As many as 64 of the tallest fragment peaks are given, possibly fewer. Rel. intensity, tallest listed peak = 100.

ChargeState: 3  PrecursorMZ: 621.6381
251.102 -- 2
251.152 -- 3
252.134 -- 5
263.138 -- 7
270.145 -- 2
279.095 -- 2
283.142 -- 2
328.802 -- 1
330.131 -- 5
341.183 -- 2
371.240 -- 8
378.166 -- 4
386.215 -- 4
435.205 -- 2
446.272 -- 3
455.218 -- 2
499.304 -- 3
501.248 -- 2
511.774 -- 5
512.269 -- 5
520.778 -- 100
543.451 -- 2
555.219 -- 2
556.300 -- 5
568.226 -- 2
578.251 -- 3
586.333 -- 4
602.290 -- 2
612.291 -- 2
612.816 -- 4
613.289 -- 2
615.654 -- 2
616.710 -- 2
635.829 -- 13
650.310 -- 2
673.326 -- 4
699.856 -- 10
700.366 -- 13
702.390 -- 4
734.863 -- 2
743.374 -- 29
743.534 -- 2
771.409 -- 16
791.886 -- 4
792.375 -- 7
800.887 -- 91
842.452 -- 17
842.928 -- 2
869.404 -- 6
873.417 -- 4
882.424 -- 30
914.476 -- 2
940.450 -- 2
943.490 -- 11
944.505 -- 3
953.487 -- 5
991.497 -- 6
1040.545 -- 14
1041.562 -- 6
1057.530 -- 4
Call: VYDSQGRPEEGAQAVTR - 99%
Chemical formula: C77H123N25O29; Theoretical neutral mass: 1861.8919 Da; Backbone bonds with an ion: 8 of 16; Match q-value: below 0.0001; Protein: Receptor family ligand-binding protein (MXAN_1151, Q1DD62); Residues: 51-67; Measured neutral mass: 1861.892 Da; Stretches of unproven order: G6-R7, P8-E10, G11-Q13, A14-R17
What each peak is:
446.27 y4
702.39 y7
1057.53 y10
635.83 y12(2+)
699.86 y13(2+)
743.37 y14(2+)
800.89 y15(2+)
882.42 y16(2+)
263.14 b2
378.17 b3
734.86 y14-NH3(2+)
791.89 y15-H2O(2+)
792.38 y15-NH3(2+)
873.42 y16-H2O(2+)
Probably mixed in: AEEIQATDPNR (2+, m/z 622.30): b3 330.13, y3 386.22, y5 602.29, y6 673.33

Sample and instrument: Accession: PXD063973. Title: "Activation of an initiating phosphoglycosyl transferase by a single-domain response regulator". The analysed material came from Myxococcus xanthus DK 1622. Experimental condition: strain: DK1622 background; material: cells. Proteins were subjected to digestion with trypsin. Instrument and fragmentation method: Orbitrap Exploris 480, HCD.